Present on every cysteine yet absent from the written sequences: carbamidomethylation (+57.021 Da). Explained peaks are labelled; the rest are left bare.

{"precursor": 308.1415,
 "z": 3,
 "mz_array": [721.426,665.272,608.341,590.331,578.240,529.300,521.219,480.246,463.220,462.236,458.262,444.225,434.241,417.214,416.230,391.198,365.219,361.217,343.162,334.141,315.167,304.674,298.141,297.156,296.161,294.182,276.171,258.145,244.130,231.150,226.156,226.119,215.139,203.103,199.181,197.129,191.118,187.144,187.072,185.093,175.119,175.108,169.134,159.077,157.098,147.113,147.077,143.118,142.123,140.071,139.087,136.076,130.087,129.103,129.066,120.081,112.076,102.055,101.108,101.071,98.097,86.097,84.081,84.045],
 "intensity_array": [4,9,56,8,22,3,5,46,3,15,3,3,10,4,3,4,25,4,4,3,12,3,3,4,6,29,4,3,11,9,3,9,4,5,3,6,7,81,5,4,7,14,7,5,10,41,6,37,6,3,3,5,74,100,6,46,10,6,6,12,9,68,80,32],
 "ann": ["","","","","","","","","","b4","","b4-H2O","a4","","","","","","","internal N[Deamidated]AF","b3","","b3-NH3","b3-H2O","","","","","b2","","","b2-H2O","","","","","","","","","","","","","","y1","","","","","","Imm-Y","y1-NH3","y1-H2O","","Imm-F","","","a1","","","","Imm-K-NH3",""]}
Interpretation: KN[Deamidated]AFY[Phospho]AK (secure, 99%)
PTMs: deamidation on N2 and phosphorylation on Y5
Cleavages seen: 4 of 6
Residues whose order the peaks leave open: K1-N2, Y5-A6

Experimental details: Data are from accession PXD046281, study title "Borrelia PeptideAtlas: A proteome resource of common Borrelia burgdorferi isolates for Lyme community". Sample: Borreliella burgdorferi. Sample details: run type: fraction series; strain: B31-5A4; extract: total proteome, high pH reversed-phase fractionation; fraction: fraction 3.